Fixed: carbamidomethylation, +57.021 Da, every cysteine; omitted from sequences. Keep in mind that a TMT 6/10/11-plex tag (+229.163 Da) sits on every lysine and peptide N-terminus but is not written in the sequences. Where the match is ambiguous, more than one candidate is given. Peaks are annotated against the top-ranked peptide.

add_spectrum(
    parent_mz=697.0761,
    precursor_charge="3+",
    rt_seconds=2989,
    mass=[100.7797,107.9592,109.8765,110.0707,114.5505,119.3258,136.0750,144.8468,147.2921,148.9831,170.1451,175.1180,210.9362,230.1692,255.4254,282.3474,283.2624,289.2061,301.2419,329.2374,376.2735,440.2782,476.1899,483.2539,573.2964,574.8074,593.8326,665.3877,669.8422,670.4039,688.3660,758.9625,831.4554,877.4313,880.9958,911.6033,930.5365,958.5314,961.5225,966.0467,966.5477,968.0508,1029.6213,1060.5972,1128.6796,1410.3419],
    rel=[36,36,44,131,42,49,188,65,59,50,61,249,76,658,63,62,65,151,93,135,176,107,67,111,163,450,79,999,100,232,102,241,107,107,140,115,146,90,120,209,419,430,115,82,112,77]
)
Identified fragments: {"175.1180": "y(1) +R", "573.2964": "y(5)", "1029.6213": "y(7) +VK", "1128.6796": "y(8) +V", "831.4554": "y(12)²⁺", "880.9958": "y(13)²⁺ +V", "329.2374": "b(1) +V", "670.4039": "b(4) +VNQ", "961.5225": "b(6) +YQ", "1060.5972": "b(7) +V", "758.9625": "b(9)²⁺ +VK", "301.2419": "a(1)", "136.0750": "imm. Y", "230.1692": "intact tag"}
Best hit: VVNQYQVVKPTAER
ID confidence: 99%
Chemical formula: C88[13C]8H159N23[15N]2O26
Precursor error: -1.6 ppm
Share of listed intensity explained: 36%
Taxon: Felis catus
Order taken from the database: N3-Q4, Y5-Q6, V8-K9, P10-E13

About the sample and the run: The sample under study is from Felis catus. Experimental condition: material: kidney cortex. Digestion protease: trypsin. Tandem mass spectra were obtained on Orbitrap Fusion Lumos.